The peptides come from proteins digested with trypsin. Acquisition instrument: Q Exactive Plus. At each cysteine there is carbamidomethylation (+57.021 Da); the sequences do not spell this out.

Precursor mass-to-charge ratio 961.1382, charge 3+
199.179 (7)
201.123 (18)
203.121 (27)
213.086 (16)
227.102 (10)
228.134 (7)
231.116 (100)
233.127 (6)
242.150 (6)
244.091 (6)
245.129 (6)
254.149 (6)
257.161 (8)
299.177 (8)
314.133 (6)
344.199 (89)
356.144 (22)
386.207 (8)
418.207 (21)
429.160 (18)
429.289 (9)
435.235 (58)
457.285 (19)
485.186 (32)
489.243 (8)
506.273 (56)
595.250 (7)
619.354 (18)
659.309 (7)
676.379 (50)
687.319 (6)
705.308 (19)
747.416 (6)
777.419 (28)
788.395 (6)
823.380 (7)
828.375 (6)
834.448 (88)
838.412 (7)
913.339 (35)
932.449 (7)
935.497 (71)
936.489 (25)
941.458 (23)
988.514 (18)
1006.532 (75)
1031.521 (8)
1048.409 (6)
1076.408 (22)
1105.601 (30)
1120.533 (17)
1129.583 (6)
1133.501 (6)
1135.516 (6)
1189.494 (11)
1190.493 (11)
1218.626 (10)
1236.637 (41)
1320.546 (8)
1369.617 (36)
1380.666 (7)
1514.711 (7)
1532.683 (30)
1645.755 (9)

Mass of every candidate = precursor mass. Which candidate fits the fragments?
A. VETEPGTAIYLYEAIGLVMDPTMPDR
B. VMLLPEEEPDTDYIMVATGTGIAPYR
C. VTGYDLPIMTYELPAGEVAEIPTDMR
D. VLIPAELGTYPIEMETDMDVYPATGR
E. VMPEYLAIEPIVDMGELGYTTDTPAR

B fits best. Count the b and y ions that match: 0 for A, 17 for B, 3 for C, 0 for D and 1 for E.

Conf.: confident
Peak assignments: 203.121 = a2+, 213.086 = PD internal, 227.102 = PE internal, 231.116 = b2+, 242.150 = GIA internal, 245.129 = y4-NH3++, 314.133 = PDT internal, 344.199 = b3+, 356.144 = PEE internal, 418.207 = y3-NH3+, 429.160 = PDTD internal, 429.289 = a4+, 435.235 = y3+, 457.285 = b4+, 485.186 = PEEE internal, 489.243 = y4-NH3+, 506.273 = y4+, 619.354 = y5+, 676.379 = y6+, 705.308 = PDTDYI internal, 777.419 = y7+, 834.448 = y8+, 935.497 = y9+, 941.458 = b8+, 988.514 = y10-H2O+, 1006.532 = y10+, 1105.601 = y11+, 1218.626 = y12-H2O+, 1236.637 = y12+, 1369.617 = b12+, 1532.683 = b13+, 1645.755 = b14+